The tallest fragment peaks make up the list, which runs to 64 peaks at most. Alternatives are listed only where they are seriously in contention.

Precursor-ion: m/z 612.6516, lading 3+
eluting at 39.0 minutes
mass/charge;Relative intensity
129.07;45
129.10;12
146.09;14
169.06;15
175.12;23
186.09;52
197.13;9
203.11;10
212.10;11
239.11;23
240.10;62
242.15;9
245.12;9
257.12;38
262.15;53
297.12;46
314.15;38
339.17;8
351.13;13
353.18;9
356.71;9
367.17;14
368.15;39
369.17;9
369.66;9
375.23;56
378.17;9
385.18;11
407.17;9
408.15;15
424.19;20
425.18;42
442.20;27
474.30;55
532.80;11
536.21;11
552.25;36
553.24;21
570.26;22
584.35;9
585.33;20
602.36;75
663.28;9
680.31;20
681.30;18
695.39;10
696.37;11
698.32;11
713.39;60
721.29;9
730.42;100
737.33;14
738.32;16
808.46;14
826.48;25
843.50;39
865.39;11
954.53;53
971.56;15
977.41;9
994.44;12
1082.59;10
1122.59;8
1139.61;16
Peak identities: none made
First choice: none found
Observed mass: 1834.933 Da

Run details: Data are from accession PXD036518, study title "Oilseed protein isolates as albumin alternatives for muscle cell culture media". The sample: organism: Brassica napus; material: rapeseed protein isolate; extract: alkaline extraction, acid precipitation, soluble at pH 7.2, ultrafiltration 3 kDa. Protease: trypsin. The peptide ions were fragmented by HCD; the mass spectrometer was Orbitrap Exploris 480.